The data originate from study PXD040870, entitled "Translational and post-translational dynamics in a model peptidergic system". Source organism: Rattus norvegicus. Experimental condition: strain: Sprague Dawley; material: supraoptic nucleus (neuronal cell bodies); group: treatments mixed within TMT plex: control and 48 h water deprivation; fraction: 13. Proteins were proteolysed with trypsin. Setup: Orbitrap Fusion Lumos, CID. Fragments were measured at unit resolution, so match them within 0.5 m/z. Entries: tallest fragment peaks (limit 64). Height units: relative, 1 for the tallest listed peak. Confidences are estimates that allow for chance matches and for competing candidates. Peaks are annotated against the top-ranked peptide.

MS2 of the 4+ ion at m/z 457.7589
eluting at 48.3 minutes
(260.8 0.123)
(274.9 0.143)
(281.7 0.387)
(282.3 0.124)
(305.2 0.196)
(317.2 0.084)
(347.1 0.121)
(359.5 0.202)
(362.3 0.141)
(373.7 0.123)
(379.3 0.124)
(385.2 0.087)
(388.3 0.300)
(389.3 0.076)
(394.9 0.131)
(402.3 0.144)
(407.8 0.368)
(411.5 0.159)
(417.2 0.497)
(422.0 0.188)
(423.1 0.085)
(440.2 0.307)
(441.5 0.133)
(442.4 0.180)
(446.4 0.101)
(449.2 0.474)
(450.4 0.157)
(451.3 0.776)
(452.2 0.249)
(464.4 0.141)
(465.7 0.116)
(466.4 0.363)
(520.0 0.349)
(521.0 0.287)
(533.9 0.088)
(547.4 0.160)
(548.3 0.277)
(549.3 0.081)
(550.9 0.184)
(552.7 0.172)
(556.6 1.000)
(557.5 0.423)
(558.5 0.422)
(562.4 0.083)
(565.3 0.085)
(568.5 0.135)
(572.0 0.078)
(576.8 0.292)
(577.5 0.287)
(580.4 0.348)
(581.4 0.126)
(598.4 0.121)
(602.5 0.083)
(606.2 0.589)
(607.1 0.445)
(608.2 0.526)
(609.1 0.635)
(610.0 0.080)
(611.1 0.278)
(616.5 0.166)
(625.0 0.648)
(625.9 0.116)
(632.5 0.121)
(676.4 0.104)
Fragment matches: 362.3 = b1+; 417.2 = b8+++; 451.3 = y1+; 452.2 = y1+ 13C; 464.4 = b5++; 520.0 = y6++; 548.3 = b2+; 549.3 = b2+ 13C; 556.6 = b7++; 576.8 = y7++; 580.4 = y2+; 581.4 = y2+ 13C; 625.0 = b8++; 676.4 = b3+
Top candidate: [+304.2071]-GWQNHLAHEK[+304.2071] (0.99)
Chemical formula: C70[13C]14H128N20[15N]4O21; Theoretical neutral mass: 1827.0037 Da; Share of listed intensity explained: 32%; Neutral mass: 1827.006 Da; Order not shown by the fragments: L6-A7